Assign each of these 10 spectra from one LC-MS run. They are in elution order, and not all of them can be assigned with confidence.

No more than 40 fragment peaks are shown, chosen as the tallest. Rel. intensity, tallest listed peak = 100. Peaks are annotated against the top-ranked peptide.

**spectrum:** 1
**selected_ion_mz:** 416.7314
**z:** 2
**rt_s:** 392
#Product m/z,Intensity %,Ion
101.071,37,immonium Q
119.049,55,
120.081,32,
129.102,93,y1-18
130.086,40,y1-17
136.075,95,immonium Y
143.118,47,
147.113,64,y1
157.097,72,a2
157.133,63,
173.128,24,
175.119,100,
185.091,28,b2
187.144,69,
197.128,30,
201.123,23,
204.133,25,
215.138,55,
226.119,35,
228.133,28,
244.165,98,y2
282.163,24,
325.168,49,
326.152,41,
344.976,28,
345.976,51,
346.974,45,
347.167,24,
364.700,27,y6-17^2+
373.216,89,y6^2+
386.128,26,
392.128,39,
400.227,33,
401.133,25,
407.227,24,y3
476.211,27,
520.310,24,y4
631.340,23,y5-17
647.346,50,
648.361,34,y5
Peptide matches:
1. SPQIYPK (probable, 95%)
Calculated mass: 831.4491 Da; Share of listed intensity explained: 42%; Species: Dictyostelium discoideum; Observed mass: 831.448 Da

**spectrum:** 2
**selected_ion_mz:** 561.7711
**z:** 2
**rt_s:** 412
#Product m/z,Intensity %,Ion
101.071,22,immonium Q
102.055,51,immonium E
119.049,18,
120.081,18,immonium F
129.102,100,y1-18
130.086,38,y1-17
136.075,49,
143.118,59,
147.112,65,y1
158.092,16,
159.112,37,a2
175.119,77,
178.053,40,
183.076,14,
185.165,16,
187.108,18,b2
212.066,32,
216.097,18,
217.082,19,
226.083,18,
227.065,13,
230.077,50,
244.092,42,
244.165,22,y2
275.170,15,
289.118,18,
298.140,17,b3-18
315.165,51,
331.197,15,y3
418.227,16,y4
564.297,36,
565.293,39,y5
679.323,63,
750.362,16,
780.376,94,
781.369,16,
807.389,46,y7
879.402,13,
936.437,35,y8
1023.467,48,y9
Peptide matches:
1. VSENQFSSPK (probable, 90%)
Calculated mass: 1121.5353 Da; Share of listed intensity explained: 42%; Species: Dictyostelium discoideum; Observed mass: 1121.528 Da

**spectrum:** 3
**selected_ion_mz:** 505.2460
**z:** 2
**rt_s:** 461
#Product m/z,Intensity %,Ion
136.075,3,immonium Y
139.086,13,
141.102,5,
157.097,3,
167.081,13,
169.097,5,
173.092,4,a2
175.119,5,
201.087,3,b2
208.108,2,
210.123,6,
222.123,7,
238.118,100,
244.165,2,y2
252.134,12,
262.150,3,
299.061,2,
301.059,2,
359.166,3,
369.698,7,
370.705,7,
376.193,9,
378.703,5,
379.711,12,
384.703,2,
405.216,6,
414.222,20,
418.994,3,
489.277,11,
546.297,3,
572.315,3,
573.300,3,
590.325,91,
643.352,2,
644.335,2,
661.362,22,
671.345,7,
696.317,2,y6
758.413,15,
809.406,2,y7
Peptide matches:
1. AEIDSYSPK (uncertain, 40%)
Observed mass: 1008.477 Da

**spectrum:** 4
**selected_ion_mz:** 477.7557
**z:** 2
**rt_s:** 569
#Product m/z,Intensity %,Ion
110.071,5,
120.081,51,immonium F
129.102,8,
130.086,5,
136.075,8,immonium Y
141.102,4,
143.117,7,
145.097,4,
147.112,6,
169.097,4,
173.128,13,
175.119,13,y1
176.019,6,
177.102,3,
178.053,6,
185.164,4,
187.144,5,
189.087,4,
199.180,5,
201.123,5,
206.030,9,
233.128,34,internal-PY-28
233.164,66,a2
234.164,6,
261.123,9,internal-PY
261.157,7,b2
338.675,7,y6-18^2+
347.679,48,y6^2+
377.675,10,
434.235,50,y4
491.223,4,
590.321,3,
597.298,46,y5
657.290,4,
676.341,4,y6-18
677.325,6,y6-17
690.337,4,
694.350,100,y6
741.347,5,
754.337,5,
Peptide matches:
1. FIPYSATR (favoured, 70%)
Observed mass: 953.497 Da

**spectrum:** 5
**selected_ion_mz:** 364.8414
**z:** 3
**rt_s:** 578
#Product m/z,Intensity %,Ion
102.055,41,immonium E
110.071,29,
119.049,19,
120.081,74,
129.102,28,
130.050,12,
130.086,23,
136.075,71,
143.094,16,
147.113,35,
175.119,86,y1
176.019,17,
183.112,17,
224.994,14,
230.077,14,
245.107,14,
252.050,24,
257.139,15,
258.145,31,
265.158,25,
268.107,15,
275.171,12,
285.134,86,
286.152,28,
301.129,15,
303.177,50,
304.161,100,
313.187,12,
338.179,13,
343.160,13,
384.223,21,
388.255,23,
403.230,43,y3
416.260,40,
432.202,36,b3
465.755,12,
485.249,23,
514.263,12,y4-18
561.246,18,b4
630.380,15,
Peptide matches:
1. QRM(ox)EEIDR (uncertain, 60%)
Observed mass: 1091.502 Da

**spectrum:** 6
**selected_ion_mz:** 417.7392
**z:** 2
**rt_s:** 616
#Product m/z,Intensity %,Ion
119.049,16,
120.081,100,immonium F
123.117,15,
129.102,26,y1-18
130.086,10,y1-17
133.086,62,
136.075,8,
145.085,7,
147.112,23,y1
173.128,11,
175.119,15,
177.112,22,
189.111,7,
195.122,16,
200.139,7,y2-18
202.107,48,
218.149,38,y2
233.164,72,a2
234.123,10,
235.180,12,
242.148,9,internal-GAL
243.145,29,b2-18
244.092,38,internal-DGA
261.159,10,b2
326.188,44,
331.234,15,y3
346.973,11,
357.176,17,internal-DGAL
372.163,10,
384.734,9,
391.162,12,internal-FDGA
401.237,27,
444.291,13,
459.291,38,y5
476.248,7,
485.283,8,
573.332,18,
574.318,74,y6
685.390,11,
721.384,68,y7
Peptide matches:
1. IFDGALAK (probable, 95%)
Calculated mass: 833.4647 Da; Share of listed intensity explained: 59%; Species: Dictyostelium discoideum; Observed mass: 833.464 Da

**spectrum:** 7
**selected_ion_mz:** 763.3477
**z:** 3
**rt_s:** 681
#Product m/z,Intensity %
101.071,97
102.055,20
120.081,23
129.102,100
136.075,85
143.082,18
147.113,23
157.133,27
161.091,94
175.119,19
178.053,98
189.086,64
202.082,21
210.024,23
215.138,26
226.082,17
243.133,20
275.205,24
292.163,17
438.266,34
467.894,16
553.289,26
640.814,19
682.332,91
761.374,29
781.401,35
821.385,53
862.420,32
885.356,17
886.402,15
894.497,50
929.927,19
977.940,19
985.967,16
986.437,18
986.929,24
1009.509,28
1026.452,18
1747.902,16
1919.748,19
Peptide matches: no reliable match
Observed mass: 2287.021 Da

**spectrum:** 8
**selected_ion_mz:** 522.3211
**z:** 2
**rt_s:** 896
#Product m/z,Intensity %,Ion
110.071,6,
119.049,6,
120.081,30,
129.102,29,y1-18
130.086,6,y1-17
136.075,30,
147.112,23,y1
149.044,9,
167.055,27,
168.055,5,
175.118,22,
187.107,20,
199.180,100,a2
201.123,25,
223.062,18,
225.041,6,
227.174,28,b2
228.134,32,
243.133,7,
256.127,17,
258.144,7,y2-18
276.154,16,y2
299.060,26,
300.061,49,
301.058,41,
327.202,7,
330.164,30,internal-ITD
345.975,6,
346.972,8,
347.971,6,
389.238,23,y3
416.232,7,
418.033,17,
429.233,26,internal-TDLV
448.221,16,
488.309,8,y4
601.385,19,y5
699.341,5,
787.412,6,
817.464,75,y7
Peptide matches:
1. LITDLVIEK (secure, 98%)
Calculated mass: 1042.6274 Da; Share of listed intensity explained: 46%; Species: Dictyostelium discoideum; Observed mass: 1042.628 Da

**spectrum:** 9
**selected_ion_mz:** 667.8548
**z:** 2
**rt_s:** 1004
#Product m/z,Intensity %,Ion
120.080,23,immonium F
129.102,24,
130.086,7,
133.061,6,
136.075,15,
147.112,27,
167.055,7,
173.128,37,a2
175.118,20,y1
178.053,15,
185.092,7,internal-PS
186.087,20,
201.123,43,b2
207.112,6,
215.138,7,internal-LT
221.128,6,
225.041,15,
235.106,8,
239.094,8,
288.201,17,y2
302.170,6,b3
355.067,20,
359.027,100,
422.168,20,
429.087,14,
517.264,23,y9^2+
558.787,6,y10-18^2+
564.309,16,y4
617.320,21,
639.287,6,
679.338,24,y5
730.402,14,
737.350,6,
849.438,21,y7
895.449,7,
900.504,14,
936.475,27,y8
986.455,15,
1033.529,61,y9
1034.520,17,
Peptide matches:
1. SLTPSGIDFEIR (probable, 90%)
Calculated mass: 1333.6878 Da; Share of listed intensity explained: 45%; Species: Dictyostelium discoideum; Observed mass: 1333.695 Da

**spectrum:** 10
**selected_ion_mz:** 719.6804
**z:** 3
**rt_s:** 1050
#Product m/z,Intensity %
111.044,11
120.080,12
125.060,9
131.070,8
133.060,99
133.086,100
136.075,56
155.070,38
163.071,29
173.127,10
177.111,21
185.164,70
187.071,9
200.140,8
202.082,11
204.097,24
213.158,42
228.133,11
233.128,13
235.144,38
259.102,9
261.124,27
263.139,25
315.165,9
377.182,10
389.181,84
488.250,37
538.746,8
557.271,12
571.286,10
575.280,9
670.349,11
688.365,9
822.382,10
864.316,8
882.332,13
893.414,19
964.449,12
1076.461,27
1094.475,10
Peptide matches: no peptide assigned
Observed mass: 2156.019 Da

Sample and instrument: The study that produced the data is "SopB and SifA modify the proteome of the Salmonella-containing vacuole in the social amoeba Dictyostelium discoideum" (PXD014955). The study's record names Dictyostelium discoideum and Salmonella enterica subsp. enterica serovar Typhimurium str. 14028S. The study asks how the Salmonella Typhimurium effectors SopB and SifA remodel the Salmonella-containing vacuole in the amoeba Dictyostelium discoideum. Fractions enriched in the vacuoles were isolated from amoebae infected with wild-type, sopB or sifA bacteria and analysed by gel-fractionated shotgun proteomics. Vacuole-enriched fractions run on NuPAGE 4-12% gel, each lane cut into 10 slices, reduced, alkylated, in-gel trypsin digestion, C18 desalting; nano-LC (EASY-nLC 1000, 15 cm C18, 30 min gradient) on Q Exactive Plus, DDA top-10 HCD. Recorded for this sample: fraction: gel slice 1. Proteolysis: trypsin. Fragmentation = HCD.